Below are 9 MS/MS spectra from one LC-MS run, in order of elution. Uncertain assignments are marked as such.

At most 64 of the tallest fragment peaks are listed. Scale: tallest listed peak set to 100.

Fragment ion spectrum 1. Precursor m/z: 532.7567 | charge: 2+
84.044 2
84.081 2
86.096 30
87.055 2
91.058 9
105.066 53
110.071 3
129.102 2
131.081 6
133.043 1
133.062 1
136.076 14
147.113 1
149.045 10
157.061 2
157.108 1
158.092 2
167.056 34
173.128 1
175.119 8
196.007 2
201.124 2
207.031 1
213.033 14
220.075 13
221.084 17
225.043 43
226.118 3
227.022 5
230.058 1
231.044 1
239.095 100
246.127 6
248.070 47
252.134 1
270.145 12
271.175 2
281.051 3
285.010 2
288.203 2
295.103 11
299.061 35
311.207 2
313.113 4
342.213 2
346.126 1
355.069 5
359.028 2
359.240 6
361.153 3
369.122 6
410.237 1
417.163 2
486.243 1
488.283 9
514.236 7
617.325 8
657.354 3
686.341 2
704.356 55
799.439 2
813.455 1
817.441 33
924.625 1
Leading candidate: SC(+57.02)ISEEALR (0.99)
Ion assignments: 175.119 [y1]; 288.203 [y2]; 359.240 [y3]; 488.283 [y4]; 617.325 [y5]; 704.356 [y6]; 817.441 [y7]; 248.070 [b2]; 361.153 [b3]; 157.108 [y1-H2O]; 158.092 [y1-NH3]; 271.175 [y2-NH3]; 342.213 [y3-NH3]; 686.341 [y6-H2O]; 230.058 [b2-H2O]; 220.075 [a2]; 346.126 [int(SEE)]; 417.163 [int(SEEA)]; 84.044 [imm. E-H2O]; 86.096 [imm. L/I]; 133.043 [imm. C(cam)]

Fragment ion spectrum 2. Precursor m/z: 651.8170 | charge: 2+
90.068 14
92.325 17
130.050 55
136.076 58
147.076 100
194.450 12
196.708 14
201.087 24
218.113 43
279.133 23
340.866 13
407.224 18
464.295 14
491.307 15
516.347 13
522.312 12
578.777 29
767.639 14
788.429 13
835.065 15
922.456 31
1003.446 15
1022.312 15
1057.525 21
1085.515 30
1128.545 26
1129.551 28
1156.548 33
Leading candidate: RPPLGPGSC(+57.02)YAQ (0.90)
Ion assignments: 147.076 [y1]; 218.113 [y2]; 464.295 [b4]; 922.456 [b9]; 1085.515 [b10]; 1156.548 [b11]; 578.777 [b11++]; 130.050 [y1-NH3]; 201.087 [y2-NH3]; 1057.525 [a10]; 136.076 [imm. Y]

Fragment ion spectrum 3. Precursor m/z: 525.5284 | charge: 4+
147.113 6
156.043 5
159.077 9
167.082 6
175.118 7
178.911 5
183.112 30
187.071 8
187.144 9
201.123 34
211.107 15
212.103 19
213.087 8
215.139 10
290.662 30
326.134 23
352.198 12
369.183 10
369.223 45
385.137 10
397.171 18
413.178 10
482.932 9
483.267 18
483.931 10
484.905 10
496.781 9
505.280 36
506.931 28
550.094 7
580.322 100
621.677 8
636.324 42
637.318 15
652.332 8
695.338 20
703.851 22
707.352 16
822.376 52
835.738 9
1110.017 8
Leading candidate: KRPPIDDLGPDDSIPNPPR (0.90)
Ion assignments: 175.118 [y1]; 369.223 [y3]; 483.267 [y4]; 580.322 [y5]; 290.662 [y5++]; 496.781 [b9++]; 703.851 [b13++]; 352.198 [y3-NH3]; 695.338 [b13-NH3++]; 385.137 [int(GPDD)]

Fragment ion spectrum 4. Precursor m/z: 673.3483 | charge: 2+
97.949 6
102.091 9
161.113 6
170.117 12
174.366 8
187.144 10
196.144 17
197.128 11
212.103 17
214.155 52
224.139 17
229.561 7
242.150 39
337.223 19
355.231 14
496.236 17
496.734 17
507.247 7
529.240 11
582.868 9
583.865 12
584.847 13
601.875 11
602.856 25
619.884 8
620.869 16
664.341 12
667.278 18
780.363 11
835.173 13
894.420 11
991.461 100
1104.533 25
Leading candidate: QILPNLC(+57.02)ASSSR (0.99)
Ion assignments: 507.247 [y5]; 667.278 [y6]; 780.363 [y7]; 894.420 [y8]; 991.461 [y9]; 496.236 [y9++]; 1104.533 [y10]; 242.150 [b2]; 355.231 [b3]; 224.139 [b2-H2O]; 337.223 [b3-H2O]; 214.155 [a2]; 664.341 [parent-H2O++]; 212.103 [int(PN)]; 496.734 [y9++ M+1]

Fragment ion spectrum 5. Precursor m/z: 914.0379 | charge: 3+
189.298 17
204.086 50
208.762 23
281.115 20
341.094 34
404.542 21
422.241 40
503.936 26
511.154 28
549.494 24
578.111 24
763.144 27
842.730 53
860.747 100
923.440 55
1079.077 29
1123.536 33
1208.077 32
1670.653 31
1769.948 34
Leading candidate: EC(+57.02)SADGGEGDAC(+57.02)ASSYTVC(+57.02)NNIFQK (0.60)
Ion assignments: 422.241 [y3]; 923.440 [y7]; 1123.536 [y9]

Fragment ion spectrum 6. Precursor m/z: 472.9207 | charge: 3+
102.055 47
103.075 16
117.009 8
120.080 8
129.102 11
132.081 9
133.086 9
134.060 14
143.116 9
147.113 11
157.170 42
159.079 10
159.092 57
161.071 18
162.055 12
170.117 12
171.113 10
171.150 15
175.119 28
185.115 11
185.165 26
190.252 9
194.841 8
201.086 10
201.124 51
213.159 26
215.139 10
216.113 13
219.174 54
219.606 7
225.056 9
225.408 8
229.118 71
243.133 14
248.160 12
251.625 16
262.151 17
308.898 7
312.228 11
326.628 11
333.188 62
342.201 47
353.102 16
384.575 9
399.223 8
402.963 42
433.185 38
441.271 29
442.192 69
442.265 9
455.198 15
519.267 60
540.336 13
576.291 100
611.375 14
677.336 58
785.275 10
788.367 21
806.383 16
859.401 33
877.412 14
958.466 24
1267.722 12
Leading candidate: VEIVVAETGWASR (0.99)
Ion assignments: 175.119 [y1]; 262.151 [y2]; 333.188 [y3]; 519.267 [y4]; 576.291 [y5]; 677.336 [y6]; 806.383 [y7]; 877.412 [y8]; 229.118 [b2]; 342.201 [b3]; 441.271 [b4]; 540.336 [b5]; 611.375 [b6]; 251.625 [y4-NH3++]; 788.367 [y7-H2O]; 859.401 [y8-H2O]; 958.466 [y9-H2O]; 201.124 [a2]; 143.116 [int(VA-CO)]; 171.113 [int(VA)]; 185.165 [int(IV-CO)]; 201.086 [int(AE)]; 213.159 [int(IV)]; 215.139 [int(EI-CO)]; 243.133 [int(EI)]; 312.228 [int(IVV)]; 399.223 [int(VVAE)]; 102.055 [imm. E]; 159.092 [imm. W]

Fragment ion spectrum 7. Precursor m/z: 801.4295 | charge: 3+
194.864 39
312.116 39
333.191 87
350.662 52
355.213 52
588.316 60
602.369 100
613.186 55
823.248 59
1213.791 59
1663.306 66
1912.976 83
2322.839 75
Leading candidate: TC(+57.02)GLKPLIAAVGSC(+57.02)C(+57.02)LVGVIWK (0.60)
Ion assignments: 333.191 [y2]; 602.369 [y5]

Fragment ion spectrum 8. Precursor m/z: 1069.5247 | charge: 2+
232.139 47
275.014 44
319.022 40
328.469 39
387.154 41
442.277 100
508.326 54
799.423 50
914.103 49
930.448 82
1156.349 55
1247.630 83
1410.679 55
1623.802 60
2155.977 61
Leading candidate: ELIGPAM(+15.99)YFGLMGDGQPIGR (0.90)
Ion assignments: 232.139 [y2]; 442.277 [y4]; 930.448 [y9]; 1247.630 [y12]; 1410.679 [y13]

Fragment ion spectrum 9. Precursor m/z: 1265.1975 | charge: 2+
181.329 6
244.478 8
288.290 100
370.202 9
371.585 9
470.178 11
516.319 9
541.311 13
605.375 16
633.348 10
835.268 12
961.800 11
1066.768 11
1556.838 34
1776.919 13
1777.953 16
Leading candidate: IAGILWVGYPGEAGGIAIADIIFGR (0.60)
Ion assignments: 605.375 [y5]; 1556.838 [y16]; 1776.919 [y18]

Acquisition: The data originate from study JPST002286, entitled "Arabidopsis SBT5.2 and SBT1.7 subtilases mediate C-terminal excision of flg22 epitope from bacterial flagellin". The sample: organism: Arabidopsis thaliana; strain: Columbia; material: native 2D gel piece of submerged culture medium; genotype: wild type; medium: B5 liquid medium with 1% sucrose; extract: in-gel Lys-C/trypsin digest. The digest was prepared with trypsin. Acquisition details: instrument Q Exactive, fragmentation HCD.